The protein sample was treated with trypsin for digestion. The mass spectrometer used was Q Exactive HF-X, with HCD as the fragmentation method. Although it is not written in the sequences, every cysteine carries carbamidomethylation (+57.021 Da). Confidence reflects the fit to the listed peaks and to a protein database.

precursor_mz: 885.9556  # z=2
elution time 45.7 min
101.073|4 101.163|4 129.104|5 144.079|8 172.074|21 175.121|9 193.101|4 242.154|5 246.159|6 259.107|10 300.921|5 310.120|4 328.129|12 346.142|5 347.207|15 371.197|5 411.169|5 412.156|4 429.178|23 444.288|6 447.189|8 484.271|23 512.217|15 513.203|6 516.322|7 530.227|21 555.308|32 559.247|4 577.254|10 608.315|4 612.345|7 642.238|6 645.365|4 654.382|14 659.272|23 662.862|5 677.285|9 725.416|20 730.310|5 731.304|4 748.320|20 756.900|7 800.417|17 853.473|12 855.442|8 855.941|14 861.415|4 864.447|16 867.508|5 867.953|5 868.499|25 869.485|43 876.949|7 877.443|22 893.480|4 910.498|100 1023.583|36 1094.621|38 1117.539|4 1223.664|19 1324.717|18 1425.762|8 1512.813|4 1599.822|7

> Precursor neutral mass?
1769.897 Da. Working: subtract the proton mass 1.00728 from the m/z, then multiply by 2.

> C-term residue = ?
Arginine [R].

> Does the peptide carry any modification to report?
Yes, this peptide has carbamylation on the N-terminus.

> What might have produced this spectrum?
[+43.0058]-QSSTTEAIGQAVAHTAR
Chance of being right: 90%

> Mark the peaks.
910.498 y9
1094.621 y11
1023.583 y10
555.308 y5
484.271 y4
659.272 b6-H2O
429.178 b4-H2O
877.443 p-NH3++
172.074 b1
530.227 b5-H2O
725.416 y7
748.320 b7
1223.664 y12
1324.717 y13
800.417 y16++
347.207 y3
654.382 y6
853.473 y8
328.129 b3-H2O
259.107 b2
175.121 y1
677.285 b6
1425.762 y14
144.079 a1
447.189 b4
876.949 p-H2O++
1599.822 y16
756.900 y15++
246.159 y2
730.310 b7-H2O
662.862 y13++
242.154 internal-AIG
371.197 internal-EAIG
346.142 b3
861.415 b8
101.073 immonium Q

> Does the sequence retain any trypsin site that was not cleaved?
Missed sites: 0.